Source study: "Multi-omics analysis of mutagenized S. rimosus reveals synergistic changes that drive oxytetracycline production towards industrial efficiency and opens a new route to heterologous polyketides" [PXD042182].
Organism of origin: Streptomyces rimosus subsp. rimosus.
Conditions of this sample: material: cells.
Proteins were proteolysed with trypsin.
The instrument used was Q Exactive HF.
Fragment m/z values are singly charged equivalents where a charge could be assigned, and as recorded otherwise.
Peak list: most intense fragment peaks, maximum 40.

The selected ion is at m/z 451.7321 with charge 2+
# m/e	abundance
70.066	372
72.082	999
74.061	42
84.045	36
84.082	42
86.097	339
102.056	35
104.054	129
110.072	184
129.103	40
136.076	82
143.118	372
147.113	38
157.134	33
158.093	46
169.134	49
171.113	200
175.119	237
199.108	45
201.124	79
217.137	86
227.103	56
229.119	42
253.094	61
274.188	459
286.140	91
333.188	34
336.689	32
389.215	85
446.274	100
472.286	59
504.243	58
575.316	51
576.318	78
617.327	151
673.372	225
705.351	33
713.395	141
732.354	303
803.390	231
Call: VADLDDVR
Posterior probability: 99%
PTMs: none
Formula: C37H63N11O15
Matched intensity: 64%
Bond coverage: 7 of 7
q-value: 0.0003
From protein: Phosphoenolpyruvate-protein phosphotransferase (ptsI, A0ABY3ZB37)
Residues the ladder does not order: none
Ion assignments:
m/z 72.082: imm V
m/z 86.097: imm L/I
m/z 143.118: a2
m/z 158.093: y1-NH3
m/z 171.113: b2
m/z 175.119: y1
m/z 201.124: DL-CO internal
m/z 229.119: DL internal
m/z 274.188: y2
m/z 286.140: b3
m/z 389.215: y3
m/z 504.243: y4
m/z 617.327: y5
m/z 732.354: y6
m/z 803.390: y7